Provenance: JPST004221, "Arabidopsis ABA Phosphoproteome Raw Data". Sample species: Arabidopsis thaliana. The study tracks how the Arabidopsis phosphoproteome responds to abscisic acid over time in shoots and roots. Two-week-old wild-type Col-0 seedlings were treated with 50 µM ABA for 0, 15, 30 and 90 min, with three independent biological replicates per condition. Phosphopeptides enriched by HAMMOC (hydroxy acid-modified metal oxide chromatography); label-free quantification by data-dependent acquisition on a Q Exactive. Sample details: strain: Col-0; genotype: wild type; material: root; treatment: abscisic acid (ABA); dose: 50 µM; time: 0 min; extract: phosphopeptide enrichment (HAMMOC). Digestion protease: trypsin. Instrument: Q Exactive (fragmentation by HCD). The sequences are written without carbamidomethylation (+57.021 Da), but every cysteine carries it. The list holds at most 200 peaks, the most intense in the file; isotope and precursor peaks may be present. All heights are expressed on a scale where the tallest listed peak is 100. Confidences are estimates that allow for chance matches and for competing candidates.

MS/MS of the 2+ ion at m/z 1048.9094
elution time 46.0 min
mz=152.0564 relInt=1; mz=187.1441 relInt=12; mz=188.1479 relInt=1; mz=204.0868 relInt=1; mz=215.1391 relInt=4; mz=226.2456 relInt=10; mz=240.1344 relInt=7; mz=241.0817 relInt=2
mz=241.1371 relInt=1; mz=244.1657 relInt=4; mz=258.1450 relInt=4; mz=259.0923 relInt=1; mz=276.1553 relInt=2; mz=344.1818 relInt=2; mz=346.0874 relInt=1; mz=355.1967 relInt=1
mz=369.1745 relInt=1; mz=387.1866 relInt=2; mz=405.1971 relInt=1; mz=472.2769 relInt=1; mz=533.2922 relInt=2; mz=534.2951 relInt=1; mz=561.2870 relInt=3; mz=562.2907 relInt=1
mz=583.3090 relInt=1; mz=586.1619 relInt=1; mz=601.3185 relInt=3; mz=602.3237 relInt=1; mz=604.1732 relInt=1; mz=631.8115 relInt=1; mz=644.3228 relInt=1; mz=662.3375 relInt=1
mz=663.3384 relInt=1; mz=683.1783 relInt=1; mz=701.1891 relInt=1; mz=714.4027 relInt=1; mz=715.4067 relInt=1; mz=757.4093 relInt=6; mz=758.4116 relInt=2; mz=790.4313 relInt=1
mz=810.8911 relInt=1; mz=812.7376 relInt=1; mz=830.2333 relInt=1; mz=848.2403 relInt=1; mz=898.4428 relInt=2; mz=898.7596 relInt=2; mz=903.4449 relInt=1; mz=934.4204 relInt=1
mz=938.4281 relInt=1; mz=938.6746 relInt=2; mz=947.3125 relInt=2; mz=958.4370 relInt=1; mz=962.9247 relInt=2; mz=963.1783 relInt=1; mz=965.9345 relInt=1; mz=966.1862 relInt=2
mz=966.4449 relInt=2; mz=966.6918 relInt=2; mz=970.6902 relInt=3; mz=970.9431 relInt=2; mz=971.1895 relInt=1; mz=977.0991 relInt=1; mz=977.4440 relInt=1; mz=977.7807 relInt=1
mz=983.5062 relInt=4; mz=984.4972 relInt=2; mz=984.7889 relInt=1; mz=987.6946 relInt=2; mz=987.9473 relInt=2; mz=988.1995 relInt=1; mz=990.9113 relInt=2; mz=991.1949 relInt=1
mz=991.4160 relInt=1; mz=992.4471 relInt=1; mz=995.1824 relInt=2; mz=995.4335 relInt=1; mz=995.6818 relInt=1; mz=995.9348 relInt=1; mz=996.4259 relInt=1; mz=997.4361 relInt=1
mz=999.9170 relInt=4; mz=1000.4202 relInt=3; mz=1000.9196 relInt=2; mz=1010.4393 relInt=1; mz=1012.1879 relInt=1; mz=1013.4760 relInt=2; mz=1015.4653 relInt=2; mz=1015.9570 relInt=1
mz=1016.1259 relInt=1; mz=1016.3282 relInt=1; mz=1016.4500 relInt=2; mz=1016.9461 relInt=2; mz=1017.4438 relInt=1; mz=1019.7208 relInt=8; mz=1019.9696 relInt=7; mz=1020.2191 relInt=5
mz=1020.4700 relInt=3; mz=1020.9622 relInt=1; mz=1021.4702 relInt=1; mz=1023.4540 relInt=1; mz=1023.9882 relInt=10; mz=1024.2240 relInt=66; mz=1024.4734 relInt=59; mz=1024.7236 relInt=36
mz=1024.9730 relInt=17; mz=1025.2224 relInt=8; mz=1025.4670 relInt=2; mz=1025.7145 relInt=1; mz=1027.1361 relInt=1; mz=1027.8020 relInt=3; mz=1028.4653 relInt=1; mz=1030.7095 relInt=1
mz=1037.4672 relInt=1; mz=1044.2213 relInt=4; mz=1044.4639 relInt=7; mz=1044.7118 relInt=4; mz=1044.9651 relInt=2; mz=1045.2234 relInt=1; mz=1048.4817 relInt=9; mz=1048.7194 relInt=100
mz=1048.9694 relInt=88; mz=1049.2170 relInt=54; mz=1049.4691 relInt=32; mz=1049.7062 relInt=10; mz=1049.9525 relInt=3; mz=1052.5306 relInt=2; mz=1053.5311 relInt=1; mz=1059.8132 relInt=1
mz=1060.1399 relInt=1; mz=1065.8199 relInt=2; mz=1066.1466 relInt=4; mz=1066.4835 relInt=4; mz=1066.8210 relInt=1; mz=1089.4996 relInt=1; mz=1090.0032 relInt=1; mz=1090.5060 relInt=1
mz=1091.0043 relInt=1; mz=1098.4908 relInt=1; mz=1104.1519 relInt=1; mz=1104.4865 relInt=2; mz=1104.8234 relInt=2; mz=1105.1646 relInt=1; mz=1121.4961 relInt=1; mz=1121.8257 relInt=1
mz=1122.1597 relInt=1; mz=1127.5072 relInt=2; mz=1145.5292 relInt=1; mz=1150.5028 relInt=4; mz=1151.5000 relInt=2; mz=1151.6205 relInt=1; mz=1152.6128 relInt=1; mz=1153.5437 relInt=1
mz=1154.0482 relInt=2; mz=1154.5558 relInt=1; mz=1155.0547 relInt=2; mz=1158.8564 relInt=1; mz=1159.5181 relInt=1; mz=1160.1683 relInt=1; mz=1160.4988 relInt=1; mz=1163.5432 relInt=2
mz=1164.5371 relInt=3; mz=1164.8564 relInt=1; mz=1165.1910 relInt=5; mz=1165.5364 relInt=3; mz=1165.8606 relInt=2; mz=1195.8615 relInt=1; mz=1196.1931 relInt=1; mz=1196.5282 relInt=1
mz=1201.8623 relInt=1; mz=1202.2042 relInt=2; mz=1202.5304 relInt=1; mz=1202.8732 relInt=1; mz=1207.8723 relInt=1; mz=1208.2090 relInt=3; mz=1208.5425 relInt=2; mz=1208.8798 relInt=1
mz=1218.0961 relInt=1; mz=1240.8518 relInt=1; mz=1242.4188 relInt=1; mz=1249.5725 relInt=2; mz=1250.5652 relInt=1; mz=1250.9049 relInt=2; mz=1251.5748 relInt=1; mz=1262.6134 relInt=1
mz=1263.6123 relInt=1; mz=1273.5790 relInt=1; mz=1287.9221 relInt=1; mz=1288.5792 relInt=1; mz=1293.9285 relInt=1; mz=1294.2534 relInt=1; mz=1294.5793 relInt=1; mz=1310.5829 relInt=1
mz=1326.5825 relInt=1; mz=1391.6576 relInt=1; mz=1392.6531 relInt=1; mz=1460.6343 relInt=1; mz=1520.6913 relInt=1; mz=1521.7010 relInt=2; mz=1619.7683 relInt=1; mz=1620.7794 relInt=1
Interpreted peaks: y2 +PK = 244.1657; y5 +STE = 561.2870; y7 +PV = 757.4093; y9 +PE = 983.5062; y10 +S[Phospho] = 1150.5028; y11 +V = 1249.5725; b2 +EE = 259.0923; b5 +DDD = 604.1732; b7 +DE = 848.2403; b8 +V = 947.3125; y3-H2O = 355.1967; y10-H3PO4 = 1052.5306; b2-H2O = 241.0817; b5-H2O = 586.1619; b6-H2O = 701.1891; b7-H2O = 830.2333; b9-H3PO4 = 1016.3282; b11-H3PO4 = 1242.4188; prec-H3PO4^2+ = 999.9170; y5 13C = 562.2907; y7 13C = 758.4116; prec-H3PO4^2+ 13C = 1000.4202; prec-H3PO4^2+ 13C2 = 1000.9196; y10-H3PO4 13C = 1053.5311; y10 13C = 1151.5000; y11 13C = 1250.5652; y11 13C2 = 1251.5748
Suggested sequence: EEDDDDEVS[Phospho]PEPVSTEPK (prob. 90%)
Modified residues: phosphorylation on S9 | Bond coverage: 8 of 17 | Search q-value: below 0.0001 | Precursor neutral mass: 2095.804 Da | Residues the ladder does not order: D6-E7, P10-E11, P12-V13, S14-E16, P17-K18